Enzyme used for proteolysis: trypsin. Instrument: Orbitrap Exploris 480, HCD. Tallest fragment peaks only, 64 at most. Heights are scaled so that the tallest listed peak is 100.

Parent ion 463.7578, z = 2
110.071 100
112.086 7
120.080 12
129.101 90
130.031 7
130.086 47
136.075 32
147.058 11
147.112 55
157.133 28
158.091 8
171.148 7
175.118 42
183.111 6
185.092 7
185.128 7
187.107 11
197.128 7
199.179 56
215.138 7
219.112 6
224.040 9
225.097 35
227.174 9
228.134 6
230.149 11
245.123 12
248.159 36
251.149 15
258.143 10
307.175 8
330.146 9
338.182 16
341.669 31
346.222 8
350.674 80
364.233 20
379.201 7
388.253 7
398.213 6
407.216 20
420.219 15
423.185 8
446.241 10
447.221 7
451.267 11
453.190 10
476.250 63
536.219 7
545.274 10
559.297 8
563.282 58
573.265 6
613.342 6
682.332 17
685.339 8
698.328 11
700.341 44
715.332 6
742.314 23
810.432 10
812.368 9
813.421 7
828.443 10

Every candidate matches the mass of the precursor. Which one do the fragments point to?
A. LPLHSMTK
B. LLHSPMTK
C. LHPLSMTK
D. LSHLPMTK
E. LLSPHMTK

B, which is LLHSPMTK.

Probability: 99%
Fragment assignments: 147.112: y1, 248.159: y2, 379.201: y3, 476.250: y4, 563.282: y5, 700.341: y6, 350.674: y6++, 813.421: y7, 407.216: y7++, 227.174: b2, 364.233: b3, 451.267: b4, 129.101: y1-H2O, 130.086: y1-NH3, 230.149: y2-H2O, 545.274: y5-H2O, 682.332: y6-H2O, 341.669: y6-H2O++, 398.213: y7-H2O++, 346.222: b3-H2O, 199.179: a2, 185.092: int SP, 225.097: int HS, 251.149: int LH, 330.146: int PMT, 338.182: int LHS, 453.190: int HSPM, 110.071: imm(H)